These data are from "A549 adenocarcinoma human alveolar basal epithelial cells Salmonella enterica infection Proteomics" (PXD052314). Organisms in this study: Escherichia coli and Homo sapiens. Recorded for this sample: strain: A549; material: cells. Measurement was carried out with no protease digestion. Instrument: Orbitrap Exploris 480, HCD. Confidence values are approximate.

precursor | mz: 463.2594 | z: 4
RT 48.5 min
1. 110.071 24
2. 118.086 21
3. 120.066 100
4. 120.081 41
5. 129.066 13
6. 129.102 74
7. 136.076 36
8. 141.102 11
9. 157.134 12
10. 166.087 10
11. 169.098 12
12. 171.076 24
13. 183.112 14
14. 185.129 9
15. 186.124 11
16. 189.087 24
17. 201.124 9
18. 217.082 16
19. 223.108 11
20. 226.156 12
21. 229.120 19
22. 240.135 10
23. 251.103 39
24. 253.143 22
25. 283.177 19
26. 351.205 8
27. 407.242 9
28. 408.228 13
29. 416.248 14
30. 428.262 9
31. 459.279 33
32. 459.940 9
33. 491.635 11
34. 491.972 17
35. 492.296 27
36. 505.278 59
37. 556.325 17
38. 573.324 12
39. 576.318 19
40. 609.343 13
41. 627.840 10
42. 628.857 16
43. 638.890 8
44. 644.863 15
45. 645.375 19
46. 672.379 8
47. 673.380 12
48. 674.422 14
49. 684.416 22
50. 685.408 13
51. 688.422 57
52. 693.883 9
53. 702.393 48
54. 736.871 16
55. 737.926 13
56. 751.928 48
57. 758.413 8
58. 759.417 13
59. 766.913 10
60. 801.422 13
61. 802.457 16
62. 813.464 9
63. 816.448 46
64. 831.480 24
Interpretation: ARLSQKFPKAEFVEVT, probability 0.99
Elemental formula: C85H136N22O24; Calculated monoisotopic mass: 1849.0098 Da; Share of listed intensity explained: 32%; Bond coverage: 9 of 15; From protein: Albumin (ALB, P02769); Location: 240-255; Taxon: Bos taurus; Residues whose order the peaks leave open: A1-S4, P8-E11
Assigned peaks: 120.066 [y1]; 120.081 [immonium F]; 201.124 [y2-H2O]; 407.242 [b7-H2O^2]; 416.248 [b7^2]; 428.262 [b4]; 556.325 [b5]; 628.857 [b11^2]; 684.416 [b6]; 693.883 [b12-NH3^2]; 702.393 [b12^2]; 751.928 [b13^2]; 813.464 [b7-H2O]; 816.448 [b14^2]; 831.480 [b7]